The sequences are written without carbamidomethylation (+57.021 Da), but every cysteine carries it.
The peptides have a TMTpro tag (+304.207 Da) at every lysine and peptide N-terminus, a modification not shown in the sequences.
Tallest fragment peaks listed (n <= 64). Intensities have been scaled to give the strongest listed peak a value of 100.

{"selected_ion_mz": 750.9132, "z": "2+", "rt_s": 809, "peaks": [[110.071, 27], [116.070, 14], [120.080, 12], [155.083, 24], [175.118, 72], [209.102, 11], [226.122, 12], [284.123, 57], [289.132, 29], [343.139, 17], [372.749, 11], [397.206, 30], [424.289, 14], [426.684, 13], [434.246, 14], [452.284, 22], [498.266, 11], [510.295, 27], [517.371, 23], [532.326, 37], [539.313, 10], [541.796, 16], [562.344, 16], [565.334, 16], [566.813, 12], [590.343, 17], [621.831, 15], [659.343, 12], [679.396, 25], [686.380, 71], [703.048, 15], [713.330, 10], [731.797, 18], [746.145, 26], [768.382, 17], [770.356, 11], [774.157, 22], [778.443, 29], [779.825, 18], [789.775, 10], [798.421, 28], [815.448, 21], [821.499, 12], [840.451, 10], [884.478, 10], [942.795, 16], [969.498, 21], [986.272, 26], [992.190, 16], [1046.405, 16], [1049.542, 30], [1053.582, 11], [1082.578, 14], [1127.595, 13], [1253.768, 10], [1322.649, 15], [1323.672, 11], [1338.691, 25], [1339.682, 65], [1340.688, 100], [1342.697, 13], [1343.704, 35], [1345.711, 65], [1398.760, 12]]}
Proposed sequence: FSFPGELLMR [99%]
Molecular formula: C64[13C]7H110N14[15N]2O17S; Share of listed intensity explained: 33%; Bond coverage: 7 of 9; Peptide ends: one end was not made by the enzyme
Identified fragments: 175.118 y1, 532.326 y4, 815.448 y7, 1049.542 y9, 452.284 b1, 539.313 b2, 686.380 b3, 840.451 b5, 969.498 b6, 1082.578 b7, 289.132 y2-NH3, 798.421 y7-NH3, 424.289 a1, 284.123 internal PGE, 397.206 internal PGEL, 120.080 F immonium

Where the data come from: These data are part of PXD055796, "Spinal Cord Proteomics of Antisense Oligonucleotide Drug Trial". Species sampled: Homo sapiens. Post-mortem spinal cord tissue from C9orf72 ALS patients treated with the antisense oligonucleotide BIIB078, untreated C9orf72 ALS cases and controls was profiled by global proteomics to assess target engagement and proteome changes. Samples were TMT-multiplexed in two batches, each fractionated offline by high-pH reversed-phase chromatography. Conditions of this sample: run type: fraction series; material: spinal cord tissue; extract: high-pH reversed-phase peptide fraction; fraction: 25. The digesting enzyme was trypsin. Mass spectrometer: Orbitrap Astral. Fragmentation method: HCD.